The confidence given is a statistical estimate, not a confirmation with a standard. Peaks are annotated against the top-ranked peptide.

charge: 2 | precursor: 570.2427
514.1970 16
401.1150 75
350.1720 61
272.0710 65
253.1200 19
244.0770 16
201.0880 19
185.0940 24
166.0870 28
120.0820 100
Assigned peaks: 166.0870 is y_1 | 253.1200 is y_2 | 350.1720 is y_3 | 272.0710 is b_3 | 401.1150 is b_4 | 514.1970 is b_5 | 244.0770 is a_3 | 185.0940 is internal PS | 201.0880 is internal AE | 120.0820 is immonium F
Candidates:
1) C(pyrocam)GAEIEFPSF, moderate, 70%

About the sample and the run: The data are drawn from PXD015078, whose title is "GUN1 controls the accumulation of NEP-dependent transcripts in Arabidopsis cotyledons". Organism: Arabidopsis thaliana. The sample was digested using trypsin. Note that the instrument was Q Exactive.